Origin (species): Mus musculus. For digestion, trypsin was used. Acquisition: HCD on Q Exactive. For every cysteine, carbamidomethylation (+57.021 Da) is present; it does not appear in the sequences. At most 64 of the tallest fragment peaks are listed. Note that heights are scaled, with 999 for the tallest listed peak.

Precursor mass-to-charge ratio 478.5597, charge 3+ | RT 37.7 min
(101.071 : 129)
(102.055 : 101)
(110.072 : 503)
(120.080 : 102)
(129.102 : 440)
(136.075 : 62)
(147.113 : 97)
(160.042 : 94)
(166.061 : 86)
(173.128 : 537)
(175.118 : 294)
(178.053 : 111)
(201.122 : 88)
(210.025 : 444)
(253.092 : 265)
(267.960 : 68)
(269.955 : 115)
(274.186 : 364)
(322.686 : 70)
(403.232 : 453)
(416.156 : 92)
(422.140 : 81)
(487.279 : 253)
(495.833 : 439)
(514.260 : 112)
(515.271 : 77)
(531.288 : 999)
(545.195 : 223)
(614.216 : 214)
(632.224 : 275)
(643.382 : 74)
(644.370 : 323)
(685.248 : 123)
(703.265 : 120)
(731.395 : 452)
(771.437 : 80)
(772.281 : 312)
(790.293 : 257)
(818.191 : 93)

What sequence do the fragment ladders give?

Precursor m/z 478.5597 at 3+ works out to 1432.657 Da neutral mass.

y series from the C-terminal end, starting value H2O + H+ (19.018):
y1 175.118: +156.100 = R
y2 274.186: +99.068 = V
y3 403.232: +129.046 = E
y4 531.288: +128.056 = Q
y5 644.370: +113.082 = L/I
y6 731.395: +87.025 = S
Interval from the last y ion to the full peptide (MH+): 702.27 = a gap, left open

Starting from a proton (1.007), the b series reads from the N-terminus:
b2 253.092: +252.085 = tentatively D + H, order unknown
b3 416.156: +163.064 = Y
b4 545.195: +129.039 = E
b5 632.224: +87.029 = S
b6 703.265: +71.041 = A
b7 790.293: +87.028 = S

From these steps alone: [gap 252.085]YESASLQEVR. Each L may be isoleucine.

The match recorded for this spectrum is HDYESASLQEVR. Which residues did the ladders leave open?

Gap 252.085 -> HD (252.086)
Calculated mass 1432.658 Da; observed 1432.657 Da.

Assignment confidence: 0.99
Peak annotations: 101.07 = imm Q, 102.06 = imm E, 110.07 = imm H, 136.08 = imm Y, 173.13 = internal SL-CO, 175.12 = y1, 201.12 = internal SL, 253.09 = b2, 274.19 = y2, 322.69 = y5^2+, 403.23 = y3, 416.16 = b3, 514.26 = y4-NH3, 531.29 = y4, 545.20 = b4, 614.22 = b5-H2O, 632.22 = b5, 644.37 = y5, 685.25 = b6-H2O, 703.27 = b6, 731.40 = y6, 772.28 = b7-H2O, 790.29 = b7